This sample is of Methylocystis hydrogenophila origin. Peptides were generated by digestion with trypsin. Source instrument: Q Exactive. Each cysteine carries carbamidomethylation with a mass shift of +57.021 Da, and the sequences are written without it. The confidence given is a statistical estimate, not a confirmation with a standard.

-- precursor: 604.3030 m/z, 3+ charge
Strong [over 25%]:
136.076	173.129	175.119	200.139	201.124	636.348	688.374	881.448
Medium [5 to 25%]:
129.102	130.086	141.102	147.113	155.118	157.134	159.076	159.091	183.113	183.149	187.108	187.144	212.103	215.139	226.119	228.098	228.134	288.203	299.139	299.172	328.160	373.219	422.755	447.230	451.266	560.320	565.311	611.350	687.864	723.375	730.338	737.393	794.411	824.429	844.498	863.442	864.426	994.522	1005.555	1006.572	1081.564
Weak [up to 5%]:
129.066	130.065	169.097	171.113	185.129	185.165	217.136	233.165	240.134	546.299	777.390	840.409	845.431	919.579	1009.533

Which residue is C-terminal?
The residue is arginine (R).

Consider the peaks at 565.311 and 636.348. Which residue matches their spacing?
The separation is 71.037, consistent with alanine (A) at residue mass 71.037.

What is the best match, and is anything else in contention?
NIASSAADSLGSTANYLR
Est. probability: 0.99

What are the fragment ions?
136.08 imm Y; 157.13 IA-CO internal; 159.08 AS internal; 171.11 LG internal; 173.13 SL-CO internal; 175.12 y1+; 183.11 SL-H2O internal; 185.13 IA internal; 200.14 a2+; 201.12 SL internal; 228.13 b2+; 288.20 y2+; 299.17 b3+; 451.27 y3+; 565.31 y4+; 636.35 y5+; 730.34 b8+; 737.39 y6+; 824.43 y7+; 840.41 y17-NH3++; 863.44 y8-H2O+; 864.43 y8-NH3+; 881.45 y8+; 994.52 y9+; 1081.56 y10+
Another precursor seems to contribute: AAGGAVIGGLGGAGIGALASGGR, charge 3, m/z 604.00; its peaks: 328.16 b5+; 447.23 y5+; 560.32 y6+; 688.37 y8+